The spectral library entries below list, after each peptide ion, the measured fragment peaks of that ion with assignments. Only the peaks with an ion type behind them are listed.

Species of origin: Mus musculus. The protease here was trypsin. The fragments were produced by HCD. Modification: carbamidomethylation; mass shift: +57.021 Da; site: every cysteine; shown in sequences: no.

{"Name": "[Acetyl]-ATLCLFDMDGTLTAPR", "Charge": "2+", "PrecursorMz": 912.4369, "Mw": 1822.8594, "data": {"133.043": [13, "imm. C(cam)"], "175.119": [29, "y1"], "197.092": [19, "b2-H2O"], "215.103": [48, "b2"], "246.127": [22, "int. LC-CO"], "255.145": [21, "y2-NH3"], "272.172": [100, "y2"], "274.123": [27, "int. LC"], "300.192": [19, "a3"], "310.176": [51, "b3-H2O"], "328.187": [87, "b3"], "343.209": [64, "y3"], "375.170": [13, "int. TLC"], "421.191": [7, "int. CLF"], "444.257": [39, "y4"], "470.204": [8, "b4-H2O"], "488.217": [46, "b4"], "536.217": [20, "int. CLFD"], "557.341": [23, "y5"], "601.302": [24, "b5"], "658.390": [11, "y6"], "715.410": [96, "y7"], "748.371": [9, "b6"], "830.437": [41, "y8"], "961.478": [57, "y9"], "1058.493": [7, "y10-H2O"], "1076.505": [73, "y10"], "1205.561": [11, "y11-H2O"], "1223.573": [94, "y11"], "1336.658": [43, "y12"], "1479.671": [7, "y13-NH3"], "1496.690": [34, "y13"]}}
How sure: near certain

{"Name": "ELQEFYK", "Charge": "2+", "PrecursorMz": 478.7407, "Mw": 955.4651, "data": {"84.045": [37, "imm. E-H2O"], "84.081": [34, "imm. K-NH3"], "86.097": [100, "imm. L/I"], "101.071": [53, "imm. Q"], "102.056": [11, "a1"], "120.081": [30, "imm. F"], "129.103": [49, "y1-H2O"], "130.086": [31, "y1-NH3"], "136.076": [44, "imm. Y"], "147.113": [66, "y1"], "215.139": [45, "a2"], "225.123": [30, "b2-H2O"], "258.108": [15, "int. QE"], "277.119": [9, "int. EF"], "310.177": [42, "y2"], "348.671": [8, "y5-H2O++"], "353.182": [23, "b3-H2O"], "457.245": [24, "y3"], "568.278": [11, "y4-H2O"], "586.286": [16, "y4"], "697.319": [22, "y5-NH3"], "714.348": [10, "y5"]}}
How sure: near certain